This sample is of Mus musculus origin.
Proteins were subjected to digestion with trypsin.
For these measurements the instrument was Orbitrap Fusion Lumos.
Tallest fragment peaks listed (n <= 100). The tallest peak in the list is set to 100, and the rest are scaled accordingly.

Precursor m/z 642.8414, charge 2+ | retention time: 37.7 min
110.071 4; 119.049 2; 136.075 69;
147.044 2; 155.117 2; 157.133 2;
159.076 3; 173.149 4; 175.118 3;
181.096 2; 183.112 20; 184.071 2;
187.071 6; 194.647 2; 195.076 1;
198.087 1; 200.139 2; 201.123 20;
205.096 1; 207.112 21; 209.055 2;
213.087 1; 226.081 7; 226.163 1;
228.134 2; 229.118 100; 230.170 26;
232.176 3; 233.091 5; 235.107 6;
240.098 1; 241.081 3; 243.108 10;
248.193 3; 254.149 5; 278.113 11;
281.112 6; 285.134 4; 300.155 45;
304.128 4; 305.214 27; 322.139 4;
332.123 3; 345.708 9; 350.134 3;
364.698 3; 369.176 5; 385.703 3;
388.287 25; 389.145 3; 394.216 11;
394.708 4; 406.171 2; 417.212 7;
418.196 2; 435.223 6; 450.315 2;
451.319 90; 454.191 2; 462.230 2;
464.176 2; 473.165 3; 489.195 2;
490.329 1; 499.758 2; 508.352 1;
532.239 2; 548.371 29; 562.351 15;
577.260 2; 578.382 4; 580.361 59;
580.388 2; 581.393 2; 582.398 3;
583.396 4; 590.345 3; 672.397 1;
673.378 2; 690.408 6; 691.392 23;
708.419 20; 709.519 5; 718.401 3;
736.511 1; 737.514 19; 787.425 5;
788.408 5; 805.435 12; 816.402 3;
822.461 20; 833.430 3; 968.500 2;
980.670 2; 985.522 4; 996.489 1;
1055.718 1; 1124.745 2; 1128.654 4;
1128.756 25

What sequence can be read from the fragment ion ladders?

At charge 2+, a precursor m/z of 642.8414 gives a neutral mass of 1283.668 Da.

y-ion series, C-terminus onward, starting at 19.018 (water plus a proton):
y1 451.319: +432.301 = K(+304.21)
y2 580.361: +129.042 = E
y3 708.419: +128.058 = Q
y4 822.461: +114.042 = N
y5 985.522: +163.061 = Y
Last y ion to MH+: 299.15 = a gap that could be L/I + W

b series, read from the N-terminus, starting from a proton (1.007):
b2 229.118: +228.111 = a gap that could be D + L/I, or E + V, or M + P
b3 300.155: +71.037 = A
b5 577.260: +277.105 = a gap that could be N + Y
MH+ - H2O - last b ion: 689.40 = an open gap

Reading, N- to C-terminus: [gap 228.111]AYNQEK(+304.21) (unresolved stretches are given as masses).

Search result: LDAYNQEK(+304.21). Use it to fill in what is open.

- LD: calculated 228.111, observed 228.111
The whole peptide comes to 1283.668 Da, against 1283.668 measured.

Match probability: 99%
Marked peaks: 136.075 [immonium Y], 159.076 [int DA-CO], 187.071 [int DA], 201.123 [a2], 207.112 [int AY-CO], 229.118 [b2], 235.107 [int AY], 243.108 [int NQ], 278.113 [int YN], 300.155 [b3], 305.214 [whole tag], 350.134 [int DAY], 406.171 [int YNQ], 451.319 [y1], 464.176 [int DAYN], 562.351 [y2-H2O], 577.260 [b5], 580.361 [y2], 690.408 [y3-H2O], 691.392 [y3-NH3], 708.419 [y3], 805.435 [y4-NH3], 822.461 [y4], 968.500 [y5-NH3], 985.522 [y5]